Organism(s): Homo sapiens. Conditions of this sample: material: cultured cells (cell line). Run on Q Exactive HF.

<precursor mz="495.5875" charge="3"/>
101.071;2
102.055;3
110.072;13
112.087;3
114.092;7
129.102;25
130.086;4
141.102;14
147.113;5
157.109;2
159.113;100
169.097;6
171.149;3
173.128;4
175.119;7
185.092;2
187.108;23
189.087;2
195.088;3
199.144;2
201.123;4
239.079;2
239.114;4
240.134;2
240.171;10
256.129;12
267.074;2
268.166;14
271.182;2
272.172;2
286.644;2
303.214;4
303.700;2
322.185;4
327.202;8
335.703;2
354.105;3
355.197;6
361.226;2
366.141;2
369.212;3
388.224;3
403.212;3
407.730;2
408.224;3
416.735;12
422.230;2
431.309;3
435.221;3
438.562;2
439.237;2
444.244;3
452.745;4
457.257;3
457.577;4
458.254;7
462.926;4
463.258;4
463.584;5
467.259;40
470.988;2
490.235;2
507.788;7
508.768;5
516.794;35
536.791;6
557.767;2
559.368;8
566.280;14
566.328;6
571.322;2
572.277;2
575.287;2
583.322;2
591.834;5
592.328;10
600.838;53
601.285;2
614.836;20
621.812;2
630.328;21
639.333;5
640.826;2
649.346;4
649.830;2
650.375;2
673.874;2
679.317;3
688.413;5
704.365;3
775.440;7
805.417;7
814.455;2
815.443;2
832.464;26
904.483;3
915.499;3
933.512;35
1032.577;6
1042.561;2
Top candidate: SVS(+79.97)VVTGSEQKRK
Confidence in the match: near certain
Formula: C58H106N19O24P; Calculated monoisotopic mass: 1483.7396 Da; Error: +0.7 ppm; Explained intensity: 66%; Backbone bonds with an ion: 11 of 12
Fragment matches: 101.071 = immonium Q; 102.055 = immonium E; 112.087 = immonium R-NH3; 129.102 = y(1)-H2O; 130.086 = y(1)-NH3; 147.113 = y(1); 159.113 = a(2); 169.097 = b(2)-H2O; 171.149 = int(VV-CO); 173.128 = int(VT-CO); 187.108 = b(2); 199.144 = int(VV); 201.123 = int(VT); 239.079 = int(VS(+79.97)-CO); 256.129 = b(3)-H3PO4; 267.074 = int(VS(+79.97)); 303.214 = y(2); 335.703 = y(5)-H2O++; 354.105 = b(3); 355.197 = b(4)-H3PO4; 366.141 = int(VS(+79.97)V); 388.224 = y(6)++; 407.730 = y(7)-H2O++; 408.224 = y(7)-NH3++; 416.735 = y(7)++; 431.309 = y(3); 458.254 = y(8)-H2O++; 462.926 = precursor-H3PO4+++; 463.258 = precursor-H3PO4+++ isotope; 463.584 = precursor-H3PO4+++ 2nd isotope; 467.259 = y(8)++; 507.788 = y(9)-H2O++; 516.794 = y(9)++; 559.368 = y(4); 566.328 = y(10)++; 600.838 = y(11)-H3PO4++; 640.826 = y(11)-H2O++; 649.830 = y(11)++; 650.375 = y(12)-H3PO4++; 688.413 = y(5); 775.440 = y(6); 814.455 = y(7)-H2O; 815.443 = y(7)-NH3; 832.464 = y(7); 915.499 = y(8)-H2O; 933.512 = y(8); 1032.577 = y(9)